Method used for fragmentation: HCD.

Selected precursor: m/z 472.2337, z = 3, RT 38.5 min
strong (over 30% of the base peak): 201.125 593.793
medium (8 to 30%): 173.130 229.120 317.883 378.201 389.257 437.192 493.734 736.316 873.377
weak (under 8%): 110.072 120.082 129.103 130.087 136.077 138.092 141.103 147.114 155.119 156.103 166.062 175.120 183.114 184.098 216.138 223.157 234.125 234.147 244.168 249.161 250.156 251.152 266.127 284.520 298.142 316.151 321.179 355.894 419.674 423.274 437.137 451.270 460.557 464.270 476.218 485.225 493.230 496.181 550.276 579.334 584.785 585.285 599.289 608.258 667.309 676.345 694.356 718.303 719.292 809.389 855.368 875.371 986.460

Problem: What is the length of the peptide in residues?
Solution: Length: 13 residues.

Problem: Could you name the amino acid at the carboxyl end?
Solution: Residue: lysine (K).

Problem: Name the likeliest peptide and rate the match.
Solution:
1. DLSILHQDDGSSK (secure)

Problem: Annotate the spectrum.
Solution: 110.072 immonium H | 129.103 y1-H2O | 130.087 y1-NH3 | 147.114 y1 | 201.125 a2 | 216.138 y2-H2O | 223.157 internal LH-CO | 229.120 b2 | 234.147 y2 | 251.152 internal LH | 266.127 internal HQ | 298.142 b3-H2O | 316.151 b3 | 321.179 y3 | 378.201 y4 | 437.192 y8++ | 451.270 internal SILH | 485.225 y9-NH3++ | 493.230 y5 | 493.734 y9++ | 496.181 internal HQDD | 550.276 y10++ | 584.785 y11-H2O++ | 585.285 y11-NH3++ | 593.793 y11++ | 608.258 y6 | 718.303 y7-H2O | 719.292 y7-NH3 | 736.316 y7 | 855.368 y8-H2O | 873.377 y8 | 986.460 y9

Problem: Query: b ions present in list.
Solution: b2 and b3.

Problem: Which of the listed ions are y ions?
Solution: y1, y2, y3, y4, y5, y6, y7, y8, y9, y10 and y11.